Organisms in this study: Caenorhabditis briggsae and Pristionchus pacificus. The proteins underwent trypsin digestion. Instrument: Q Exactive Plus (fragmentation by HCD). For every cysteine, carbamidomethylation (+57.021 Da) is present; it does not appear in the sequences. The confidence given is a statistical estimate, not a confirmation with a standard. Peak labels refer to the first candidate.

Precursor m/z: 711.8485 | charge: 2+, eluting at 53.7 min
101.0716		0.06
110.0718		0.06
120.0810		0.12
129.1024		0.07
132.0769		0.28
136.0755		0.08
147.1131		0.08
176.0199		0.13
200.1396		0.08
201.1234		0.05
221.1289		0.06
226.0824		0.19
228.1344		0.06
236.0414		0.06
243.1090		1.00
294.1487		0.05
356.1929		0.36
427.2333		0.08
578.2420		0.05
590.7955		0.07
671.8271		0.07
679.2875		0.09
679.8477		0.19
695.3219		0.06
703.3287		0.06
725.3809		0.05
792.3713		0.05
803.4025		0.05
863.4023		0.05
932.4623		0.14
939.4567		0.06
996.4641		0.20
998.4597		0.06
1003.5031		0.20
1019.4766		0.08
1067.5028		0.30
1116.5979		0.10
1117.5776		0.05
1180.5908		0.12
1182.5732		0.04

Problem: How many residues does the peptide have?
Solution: The peptide is 12 residues long.

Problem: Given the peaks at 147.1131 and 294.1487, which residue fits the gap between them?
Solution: The gap is 147.0356, which matches methionine (M) with oxidation, residue mass 147.0354.

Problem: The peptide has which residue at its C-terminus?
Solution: Lysine (K).

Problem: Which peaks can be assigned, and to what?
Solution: 101.0716 (Imm-Q); 110.0718 (Imm-H); 120.0810 (Imm-F); 129.1024 (y1-H2O); 147.1131 (y1); 226.0824 (b2-NH3); 243.1090 (b2); 294.1487 (y2); 356.1929 (b3); 427.2333 (b4); 578.2420 (y4); 590.7955 (y10^2); 679.2875 (y5); 679.8477 (precursor-CH4SO^2); 703.3287 (precursor-NH3^2); 792.3713 (y6); 932.4623 (y8-CH4SO); 996.4641 (y8); 1003.5031 (y9-CH4SO); 1067.5028 (y9); 1180.5908 (y10)

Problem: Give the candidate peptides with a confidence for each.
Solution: NQIAGFITHM[Oxidation]M[Oxidation]K
Confidence in the match: 99%

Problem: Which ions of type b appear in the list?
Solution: b2, b3 and b4.

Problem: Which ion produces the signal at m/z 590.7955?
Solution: m/z 590.7955, ion y10^2, the last 10 residues (IAGFITHMMK), charge 2+.

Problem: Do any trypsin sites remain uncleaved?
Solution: Missed cleavages: none.